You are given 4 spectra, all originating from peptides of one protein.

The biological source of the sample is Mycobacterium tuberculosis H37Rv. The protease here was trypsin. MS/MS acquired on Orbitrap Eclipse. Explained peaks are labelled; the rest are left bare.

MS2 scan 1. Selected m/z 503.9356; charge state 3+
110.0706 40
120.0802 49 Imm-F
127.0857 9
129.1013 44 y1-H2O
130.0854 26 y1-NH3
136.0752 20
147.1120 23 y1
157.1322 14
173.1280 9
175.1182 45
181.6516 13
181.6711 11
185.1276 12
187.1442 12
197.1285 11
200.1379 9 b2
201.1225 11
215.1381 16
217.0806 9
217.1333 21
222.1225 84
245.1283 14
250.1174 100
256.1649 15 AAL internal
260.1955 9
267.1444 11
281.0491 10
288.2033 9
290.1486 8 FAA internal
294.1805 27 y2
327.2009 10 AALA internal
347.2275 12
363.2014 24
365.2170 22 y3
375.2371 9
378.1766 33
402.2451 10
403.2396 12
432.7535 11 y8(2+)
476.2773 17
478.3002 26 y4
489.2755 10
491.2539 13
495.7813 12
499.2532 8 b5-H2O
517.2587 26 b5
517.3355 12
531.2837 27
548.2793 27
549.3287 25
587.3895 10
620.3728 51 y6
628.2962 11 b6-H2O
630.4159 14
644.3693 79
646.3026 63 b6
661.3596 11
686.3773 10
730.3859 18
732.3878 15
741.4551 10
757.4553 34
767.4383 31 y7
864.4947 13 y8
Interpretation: KATTDEPFAALAFK (confidence 99%)

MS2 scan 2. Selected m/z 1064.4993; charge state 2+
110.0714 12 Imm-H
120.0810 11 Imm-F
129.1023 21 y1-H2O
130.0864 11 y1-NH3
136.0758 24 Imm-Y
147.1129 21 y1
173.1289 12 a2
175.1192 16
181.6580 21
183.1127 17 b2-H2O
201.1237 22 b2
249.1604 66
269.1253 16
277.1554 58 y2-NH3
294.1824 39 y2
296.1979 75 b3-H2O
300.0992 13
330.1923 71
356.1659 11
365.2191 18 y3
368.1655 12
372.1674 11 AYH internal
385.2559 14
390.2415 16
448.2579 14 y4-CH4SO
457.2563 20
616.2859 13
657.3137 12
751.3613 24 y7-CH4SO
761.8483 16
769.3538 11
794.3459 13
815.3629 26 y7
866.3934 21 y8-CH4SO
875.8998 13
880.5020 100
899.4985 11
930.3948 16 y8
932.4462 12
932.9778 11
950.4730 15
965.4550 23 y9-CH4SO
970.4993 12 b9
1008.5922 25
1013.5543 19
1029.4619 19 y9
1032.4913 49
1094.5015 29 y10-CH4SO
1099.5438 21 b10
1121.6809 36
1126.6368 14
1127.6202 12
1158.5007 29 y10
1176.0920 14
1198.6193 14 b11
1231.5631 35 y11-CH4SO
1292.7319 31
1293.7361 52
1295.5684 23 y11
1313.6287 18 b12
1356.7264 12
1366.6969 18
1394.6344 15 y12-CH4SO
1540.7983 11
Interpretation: VTLLDGAYHEVDSSEM(ox)AFK (confidence 99%)
Probably mixed in: YIIAPNGLSQGDVVESGANADIKPGNNLPLR (3+), giving 175.1192 is y1, 385.2559 is y3, 390.2415 is b3, 880.5020 is y8, 1008.5922 is y9, 1121.6809 is y10

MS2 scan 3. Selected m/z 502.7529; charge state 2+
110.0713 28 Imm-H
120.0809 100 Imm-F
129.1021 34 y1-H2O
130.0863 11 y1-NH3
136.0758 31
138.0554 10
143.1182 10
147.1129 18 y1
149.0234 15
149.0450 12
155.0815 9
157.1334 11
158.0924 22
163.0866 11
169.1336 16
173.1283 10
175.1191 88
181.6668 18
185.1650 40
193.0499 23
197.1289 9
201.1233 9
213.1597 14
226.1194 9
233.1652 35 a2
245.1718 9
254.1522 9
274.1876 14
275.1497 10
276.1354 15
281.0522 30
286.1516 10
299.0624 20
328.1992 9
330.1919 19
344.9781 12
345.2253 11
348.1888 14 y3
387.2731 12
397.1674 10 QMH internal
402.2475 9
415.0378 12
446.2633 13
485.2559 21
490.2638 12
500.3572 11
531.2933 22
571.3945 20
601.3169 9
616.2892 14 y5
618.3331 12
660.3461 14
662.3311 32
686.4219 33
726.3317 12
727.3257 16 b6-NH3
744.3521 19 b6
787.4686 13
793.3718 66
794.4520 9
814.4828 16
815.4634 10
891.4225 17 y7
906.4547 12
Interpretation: LFQMHSNK (confidence 99%)

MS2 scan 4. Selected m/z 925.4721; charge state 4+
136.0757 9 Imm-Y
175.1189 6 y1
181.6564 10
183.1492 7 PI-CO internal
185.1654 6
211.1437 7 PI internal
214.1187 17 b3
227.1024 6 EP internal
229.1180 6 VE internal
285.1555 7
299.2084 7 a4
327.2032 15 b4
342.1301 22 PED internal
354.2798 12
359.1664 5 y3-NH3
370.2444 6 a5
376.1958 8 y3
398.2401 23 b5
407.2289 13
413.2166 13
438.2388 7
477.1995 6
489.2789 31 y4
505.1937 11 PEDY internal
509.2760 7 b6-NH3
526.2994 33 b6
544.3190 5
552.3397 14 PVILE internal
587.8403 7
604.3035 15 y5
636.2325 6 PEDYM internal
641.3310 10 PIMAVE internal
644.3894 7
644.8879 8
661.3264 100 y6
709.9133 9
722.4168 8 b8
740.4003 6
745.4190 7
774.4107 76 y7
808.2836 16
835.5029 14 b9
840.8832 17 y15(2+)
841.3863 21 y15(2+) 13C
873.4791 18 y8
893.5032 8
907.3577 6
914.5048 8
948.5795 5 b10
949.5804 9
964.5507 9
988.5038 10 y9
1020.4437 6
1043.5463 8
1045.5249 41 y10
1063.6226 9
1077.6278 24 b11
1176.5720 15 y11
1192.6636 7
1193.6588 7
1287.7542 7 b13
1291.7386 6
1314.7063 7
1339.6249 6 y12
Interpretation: AAALAQPVILEPIMAVEVTTPEDYMGDVIGDLNSR (confidence 99%)

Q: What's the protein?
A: Elongation factor G (fusA, P9WNM7).

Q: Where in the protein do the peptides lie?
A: KATTDEPFAALAFK (307-320), LFQMHSNK (360-367), VTLLDGAYHEVDSSEMAFK (572-590), AAALAQPVILEPIMAVEVTTPEDYMGDVIGDLNSR (600-634).

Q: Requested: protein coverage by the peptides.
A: Out of 701 residues, 76; that is 11%.